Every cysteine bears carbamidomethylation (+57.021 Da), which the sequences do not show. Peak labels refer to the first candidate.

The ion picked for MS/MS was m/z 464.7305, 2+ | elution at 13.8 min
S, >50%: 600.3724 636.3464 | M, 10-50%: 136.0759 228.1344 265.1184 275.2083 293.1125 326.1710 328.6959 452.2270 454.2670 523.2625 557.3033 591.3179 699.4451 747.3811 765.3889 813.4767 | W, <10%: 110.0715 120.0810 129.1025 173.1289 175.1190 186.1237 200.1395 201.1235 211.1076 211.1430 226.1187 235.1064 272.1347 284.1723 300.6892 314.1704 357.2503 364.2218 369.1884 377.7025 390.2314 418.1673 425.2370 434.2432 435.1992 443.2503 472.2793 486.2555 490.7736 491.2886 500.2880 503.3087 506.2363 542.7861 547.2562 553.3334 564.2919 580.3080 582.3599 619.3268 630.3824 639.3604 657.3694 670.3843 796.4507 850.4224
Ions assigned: 136.0759 -> immonium Y; 175.1190 -> y1; 235.1064 -> internal AY; 265.1184 -> a2; 272.1347 -> y2-NH3; 293.1125 -> b2; 314.1704 -> internal EIA; 435.1992 -> y3-NH3; 452.2270 -> y3; 506.2363 -> y4-NH3; 523.2625 -> y4; 636.3464 -> y5; 747.3811 -> y6-H2O; 765.3889 -> y6
What it could be:
  YEIAYNR (prob. 0.99)
Mods: none | Elemental formula: C42H61N11O13 | Calculated monoisotopic mass: 927.4450 Da | Precursor mass error: +1.5 ppm | Share of listed intensity explained: 41% | Backbone bonds with an ion: 5 of 6 | Precursor neutral mass: 927.446 Da | Residues whose order the peaks leave open: Y5-N6

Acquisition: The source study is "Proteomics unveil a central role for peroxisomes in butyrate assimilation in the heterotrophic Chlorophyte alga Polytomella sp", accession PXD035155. The sample derives from Polytomella sp. SAG 198.80. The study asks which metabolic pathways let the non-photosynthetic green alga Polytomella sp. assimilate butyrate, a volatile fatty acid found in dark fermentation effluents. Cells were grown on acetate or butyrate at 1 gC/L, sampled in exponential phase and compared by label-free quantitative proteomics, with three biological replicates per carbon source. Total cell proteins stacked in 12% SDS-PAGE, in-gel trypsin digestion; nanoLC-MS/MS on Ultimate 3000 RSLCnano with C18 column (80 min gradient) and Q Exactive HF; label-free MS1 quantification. The sample: strain: SAG 198.80; material: cells; medium: HAP medium with acetate (1 gC/L); time: exponential growth phase. Digestion of the proteins employed trypsin. Instrument = Q Exactive HF.